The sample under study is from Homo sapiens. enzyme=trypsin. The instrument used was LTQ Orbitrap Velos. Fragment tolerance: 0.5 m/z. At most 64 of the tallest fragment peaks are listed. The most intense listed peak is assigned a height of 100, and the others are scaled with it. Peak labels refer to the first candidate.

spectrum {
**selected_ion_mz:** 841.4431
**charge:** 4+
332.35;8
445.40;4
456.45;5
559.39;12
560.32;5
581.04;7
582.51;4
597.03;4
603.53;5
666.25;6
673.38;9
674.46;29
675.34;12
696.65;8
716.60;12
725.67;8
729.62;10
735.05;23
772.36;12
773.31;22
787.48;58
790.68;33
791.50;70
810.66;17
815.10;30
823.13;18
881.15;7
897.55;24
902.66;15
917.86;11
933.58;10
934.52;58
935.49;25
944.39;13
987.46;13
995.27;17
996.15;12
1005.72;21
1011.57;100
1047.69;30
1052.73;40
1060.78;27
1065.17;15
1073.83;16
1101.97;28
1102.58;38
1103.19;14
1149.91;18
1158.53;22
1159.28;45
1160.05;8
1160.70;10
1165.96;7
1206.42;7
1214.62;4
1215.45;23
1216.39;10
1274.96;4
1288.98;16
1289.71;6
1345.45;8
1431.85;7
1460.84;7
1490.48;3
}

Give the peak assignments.
332.35 is y2, 445.40 is y3, 559.39 is y4, 674.46 is y5, 787.48 is y6, 934.52 is y7, 1047.69 is y8, 1160.70 is y9, 581.04 is y9^2+, 1065.17 is y27^3+, 1431.85 is b13, 716.60 is b13^2+, 902.66 is b16^2+, 995.27 is b18^2+, 1052.73 is b19^2+, 1101.97 is b20^2+, 1158.53 is b21^2+, 1215.45 is b22^2+, 1288.98 is b23^2+, 1149.91 is b21-18^2+, 1206.42 is b22-18^2+, 560.32 is y4 isotope, 675.34 is y5 isotope, 935.49 is y7 isotope

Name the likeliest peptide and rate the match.
VALTGLTVAEYFR[Label:13C(6)15N(4)]DQEGQDVLLFIDNIFR[Label:13C(6)15N(4)]
ID confidence: very strong, 99%

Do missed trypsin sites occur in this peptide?
None present.

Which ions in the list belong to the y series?
y2, y3, y4, y5, y6, y7, y8, y9 and y27.